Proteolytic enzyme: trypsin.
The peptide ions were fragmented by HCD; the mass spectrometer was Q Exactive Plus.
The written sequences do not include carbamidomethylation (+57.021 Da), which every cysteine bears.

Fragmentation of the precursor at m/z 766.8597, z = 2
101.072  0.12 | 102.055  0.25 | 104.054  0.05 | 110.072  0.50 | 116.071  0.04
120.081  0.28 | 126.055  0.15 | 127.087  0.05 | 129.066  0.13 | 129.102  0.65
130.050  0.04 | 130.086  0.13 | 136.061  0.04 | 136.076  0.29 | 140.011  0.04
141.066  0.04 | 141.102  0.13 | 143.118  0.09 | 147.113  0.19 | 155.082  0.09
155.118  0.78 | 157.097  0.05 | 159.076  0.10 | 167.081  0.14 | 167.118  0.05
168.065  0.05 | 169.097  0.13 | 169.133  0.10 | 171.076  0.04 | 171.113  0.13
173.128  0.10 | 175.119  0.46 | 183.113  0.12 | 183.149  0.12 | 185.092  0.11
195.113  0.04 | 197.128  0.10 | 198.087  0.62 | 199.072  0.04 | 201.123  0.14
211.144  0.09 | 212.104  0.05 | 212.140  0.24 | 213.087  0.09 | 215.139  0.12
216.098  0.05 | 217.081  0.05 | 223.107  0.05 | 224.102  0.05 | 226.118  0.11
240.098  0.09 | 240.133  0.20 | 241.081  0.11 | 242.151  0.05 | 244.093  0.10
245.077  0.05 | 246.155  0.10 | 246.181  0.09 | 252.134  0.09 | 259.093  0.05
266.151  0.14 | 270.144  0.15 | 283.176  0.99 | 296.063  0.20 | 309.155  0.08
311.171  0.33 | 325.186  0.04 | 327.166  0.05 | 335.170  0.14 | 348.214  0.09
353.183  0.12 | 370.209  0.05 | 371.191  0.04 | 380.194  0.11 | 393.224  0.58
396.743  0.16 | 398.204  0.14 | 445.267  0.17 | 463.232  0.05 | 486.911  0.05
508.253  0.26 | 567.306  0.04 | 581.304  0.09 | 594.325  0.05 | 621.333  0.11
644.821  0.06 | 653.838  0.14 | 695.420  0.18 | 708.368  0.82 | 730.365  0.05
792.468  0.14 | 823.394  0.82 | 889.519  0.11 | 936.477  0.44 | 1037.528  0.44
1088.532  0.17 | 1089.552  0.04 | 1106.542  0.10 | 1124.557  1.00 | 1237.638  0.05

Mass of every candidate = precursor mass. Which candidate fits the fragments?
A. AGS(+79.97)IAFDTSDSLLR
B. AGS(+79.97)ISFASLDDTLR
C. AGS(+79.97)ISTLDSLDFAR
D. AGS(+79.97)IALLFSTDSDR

Best fit: C
b and y ions with a match: 5 for A, 6 for B, 13 for C and 5 for D.

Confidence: very likely
Marked peaks:
y10 1124.557
y7 823.394
y6 708.368
b3-H3PO4 198.087
y3 393.224
y1 175.119
y8 936.477
y9 1037.528
b4-H3PO4 311.171
Imm-F 120.081
y4 508.253
b3 296.063
int IS 201.123
y12-H3PO4²⁺ 653.838
b5-H3PO4 398.204
b2 129.066
int IS-H2O 183.113
a2 101.072
int TL 215.139
y5 621.333
y10-H2O 1106.542
int TL-H2O 197.128
int IS-CO 173.128
y2 246.155
y11 1237.638